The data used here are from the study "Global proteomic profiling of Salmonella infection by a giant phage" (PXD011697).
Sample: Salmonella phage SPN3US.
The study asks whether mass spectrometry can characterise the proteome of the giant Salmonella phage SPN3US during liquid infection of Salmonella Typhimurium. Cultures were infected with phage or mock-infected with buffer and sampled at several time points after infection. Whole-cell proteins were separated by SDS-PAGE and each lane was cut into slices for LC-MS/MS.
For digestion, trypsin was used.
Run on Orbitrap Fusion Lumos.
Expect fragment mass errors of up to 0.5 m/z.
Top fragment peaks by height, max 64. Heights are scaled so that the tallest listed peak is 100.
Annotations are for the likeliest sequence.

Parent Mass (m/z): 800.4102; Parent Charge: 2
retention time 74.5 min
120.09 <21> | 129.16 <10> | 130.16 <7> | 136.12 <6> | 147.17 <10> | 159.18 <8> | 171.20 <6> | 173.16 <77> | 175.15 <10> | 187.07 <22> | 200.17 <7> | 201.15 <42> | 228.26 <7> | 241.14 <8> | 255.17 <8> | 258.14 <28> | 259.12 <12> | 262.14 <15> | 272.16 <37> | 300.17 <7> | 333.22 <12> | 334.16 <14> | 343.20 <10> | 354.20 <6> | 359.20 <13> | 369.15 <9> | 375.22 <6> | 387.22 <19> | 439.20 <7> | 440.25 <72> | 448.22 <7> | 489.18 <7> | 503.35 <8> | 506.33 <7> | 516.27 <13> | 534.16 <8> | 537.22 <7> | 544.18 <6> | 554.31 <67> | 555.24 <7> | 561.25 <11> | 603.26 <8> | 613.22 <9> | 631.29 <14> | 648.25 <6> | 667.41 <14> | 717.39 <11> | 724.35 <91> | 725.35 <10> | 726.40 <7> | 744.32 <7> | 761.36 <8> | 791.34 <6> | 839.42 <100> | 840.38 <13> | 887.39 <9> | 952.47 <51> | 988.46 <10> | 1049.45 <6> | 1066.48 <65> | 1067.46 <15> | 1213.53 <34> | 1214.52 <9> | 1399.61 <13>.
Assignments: y1 +R = 175.15, y2 +P = 272.16, y3 +A = 343.20, y4 +P = 440.25, y5 +N = 554.31, y6 +I = 667.41, y7 +G = 724.35, y8 +D = 839.42, y9 +L = 952.47, y10 +N = 1066.48, y11 +F = 1213.53, y13 +GQ[Deamidated] = 1399.61, b2 +SL = 201.15, b3 +G = 258.14, b4 +Q[Deamidated] = 387.22, b5 +F = 534.16, b6 +N = 648.25, b7 +L = 761.36, y2-17 = 255.17, y5-17 = 537.22, y10-17 = 1049.45, b3-17 = 241.14, b4-18 = 369.15, b5-18 = 516.27, b6-17 = 631.29, b7-17 = 744.32, a2 = 173.16, a4 = 359.20, a5 = 506.33, precursor-18^2+ = 791.34, F immonium = 120.09, y5 M+1 = 555.24, y7 M+1 = 725.35, y8 M+1 = 840.38, y10 M+1 = 1067.46, y11 M+1 = 1214.52
Sequence: SLGQ[Deamidated]FNLDGINPAPR, confident, 98%
Formula: C70H110N20O23 | Cleavages seen: 13 of 14